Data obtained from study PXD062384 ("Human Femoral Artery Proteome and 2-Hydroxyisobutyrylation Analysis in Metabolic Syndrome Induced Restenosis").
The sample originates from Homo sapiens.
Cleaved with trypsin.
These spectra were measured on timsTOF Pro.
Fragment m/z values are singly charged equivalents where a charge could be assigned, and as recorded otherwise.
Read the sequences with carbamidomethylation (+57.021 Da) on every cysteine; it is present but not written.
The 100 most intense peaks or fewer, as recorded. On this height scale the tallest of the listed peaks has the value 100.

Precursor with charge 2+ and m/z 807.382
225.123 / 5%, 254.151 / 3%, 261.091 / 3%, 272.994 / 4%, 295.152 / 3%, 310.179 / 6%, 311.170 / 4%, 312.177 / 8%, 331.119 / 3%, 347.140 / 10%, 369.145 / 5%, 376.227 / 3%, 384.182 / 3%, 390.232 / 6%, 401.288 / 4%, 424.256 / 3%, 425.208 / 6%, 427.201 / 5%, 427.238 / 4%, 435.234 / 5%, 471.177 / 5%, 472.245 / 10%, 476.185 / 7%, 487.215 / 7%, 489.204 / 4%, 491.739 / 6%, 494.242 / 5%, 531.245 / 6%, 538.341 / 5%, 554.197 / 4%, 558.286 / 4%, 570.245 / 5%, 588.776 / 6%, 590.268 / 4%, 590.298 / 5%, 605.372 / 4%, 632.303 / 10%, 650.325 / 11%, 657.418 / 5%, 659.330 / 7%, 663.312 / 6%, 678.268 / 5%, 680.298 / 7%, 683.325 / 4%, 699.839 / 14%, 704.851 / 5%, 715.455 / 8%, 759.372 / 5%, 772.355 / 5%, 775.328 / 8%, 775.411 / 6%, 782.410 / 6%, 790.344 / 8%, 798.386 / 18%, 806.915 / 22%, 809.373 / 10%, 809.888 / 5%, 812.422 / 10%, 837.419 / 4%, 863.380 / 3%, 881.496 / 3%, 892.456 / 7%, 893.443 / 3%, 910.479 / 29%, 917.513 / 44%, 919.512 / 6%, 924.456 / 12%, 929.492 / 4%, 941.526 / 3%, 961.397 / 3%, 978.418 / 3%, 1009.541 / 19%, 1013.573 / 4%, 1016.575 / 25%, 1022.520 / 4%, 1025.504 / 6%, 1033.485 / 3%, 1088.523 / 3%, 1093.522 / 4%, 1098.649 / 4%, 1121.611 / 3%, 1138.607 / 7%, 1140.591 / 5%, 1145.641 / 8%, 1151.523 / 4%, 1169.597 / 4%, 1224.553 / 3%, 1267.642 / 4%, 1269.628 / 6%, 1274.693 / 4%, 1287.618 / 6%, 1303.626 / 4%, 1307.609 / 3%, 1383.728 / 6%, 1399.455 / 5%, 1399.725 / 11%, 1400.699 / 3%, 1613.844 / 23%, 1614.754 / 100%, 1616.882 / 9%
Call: SQMEEVQDELIHR, high
Elemental formula: C66H108N20O25S; Theoretical neutral mass: 1612.7515 Da; Bond coverage: 8 of 12; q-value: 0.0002; Protein: Epidermal growth factor receptor kinase substrate 8 (EPS8, Q12929); Taxon: Homo sapiens; Residues whose order the peaks leave open: S1-Q2, D8-E9, H12-R13
Peaks accounted for: y2+ = 312.177; y4+ = 538.341; y6+ = 782.410; y7+ = 910.479; y8+ = 1009.541; y9+ = 1138.607; y10+ = 1267.642; y11++ = 699.839; b3+ = 347.140; b4+ = 476.185; y2-NH3+ = 295.152; y7-H2O+ = 892.456; y7-NH3+ = 893.443; parent-H2O++ = 798.386